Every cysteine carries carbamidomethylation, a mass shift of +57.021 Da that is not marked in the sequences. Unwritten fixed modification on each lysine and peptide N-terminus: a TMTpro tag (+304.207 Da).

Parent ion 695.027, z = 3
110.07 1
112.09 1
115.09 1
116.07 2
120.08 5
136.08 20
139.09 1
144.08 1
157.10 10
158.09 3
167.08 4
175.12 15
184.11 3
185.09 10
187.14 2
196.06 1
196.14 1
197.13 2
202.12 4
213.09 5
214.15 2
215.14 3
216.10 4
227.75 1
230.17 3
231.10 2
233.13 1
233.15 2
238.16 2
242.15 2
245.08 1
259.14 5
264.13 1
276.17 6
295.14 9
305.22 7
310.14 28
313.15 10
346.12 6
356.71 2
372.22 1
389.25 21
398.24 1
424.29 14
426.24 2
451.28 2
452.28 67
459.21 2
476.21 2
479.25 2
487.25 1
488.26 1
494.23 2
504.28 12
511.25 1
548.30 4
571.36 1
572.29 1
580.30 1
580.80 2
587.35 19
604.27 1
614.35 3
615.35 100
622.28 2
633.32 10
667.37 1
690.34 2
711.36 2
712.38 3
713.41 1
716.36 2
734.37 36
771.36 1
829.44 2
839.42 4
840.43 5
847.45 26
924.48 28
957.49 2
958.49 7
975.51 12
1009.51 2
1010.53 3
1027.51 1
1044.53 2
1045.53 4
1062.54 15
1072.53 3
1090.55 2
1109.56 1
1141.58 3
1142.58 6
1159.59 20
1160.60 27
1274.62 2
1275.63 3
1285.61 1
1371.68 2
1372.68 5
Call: FYPPDPSQLTEDITR [99%]
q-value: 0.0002
Protein match: Band 4.1-like protein 2 (EPB41L2, O43491)
Location: 296-310
Protein's organism: Homo sapiens
Measured neutral mass: 2082.059 Da
Labelled peaks: 175.12 y1; 276.17 y2; 389.25 y3; 504.28 y4; 633.32 y5; 734.37 y6; 847.45 y7; 975.51 y8; 488.26 y8(2+); 1062.54 y9; 1159.59 y10; 580.30 y10(2+); 1274.62 y11; 1371.68 y12; 452.28 b1; 615.35 b2; 924.48 b5; 158.09 y1-17; 259.14 y2-17; 372.22 y3-17; 487.25 y4-17; 716.36 y6-18; 829.44 y7-18; 957.49 y8-18; 958.49 y8-17; 479.25 y8-18(2+); 1044.53 y9-18; 1141.58 y10-18; 1090.55 b7-18; 424.29 a1; 587.35 a2; 157.10 PS-28 internal; 167.08 PS-18 internal; 185.09 PS internal; 187.14 LT-28 internal; 197.13 LT-18 internal; 213.09 PD internal; 214.15 QL-28 internal; 215.14 LT internal; 216.10 SQ internal; 231.10 TE internal; 242.15 QL internal; 245.08 ED internal; 295.14 PSQ-18 internal; 310.14 PPD internal; 313.15 PSQ internal; 346.12 TED internal; 426.24 PSQL internal; 459.21 LTED internal; 494.23 PPDPS internal; 622.28 PPDPSQ internal; 112.09 imm. R-17; 120.08 imm. F; 136.08 imm. Y; 305.22 intact tag; 1160.60 y10 13C

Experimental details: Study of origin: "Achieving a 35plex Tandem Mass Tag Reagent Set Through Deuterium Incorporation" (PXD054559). This sample is of Homo sapiens origin. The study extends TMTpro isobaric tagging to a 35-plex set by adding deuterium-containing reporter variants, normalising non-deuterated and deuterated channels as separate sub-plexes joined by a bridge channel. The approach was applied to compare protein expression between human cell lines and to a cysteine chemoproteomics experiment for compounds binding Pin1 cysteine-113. Experimental condition: material: cells. Digestion was done with trypsin. Fragmentation method: HCD.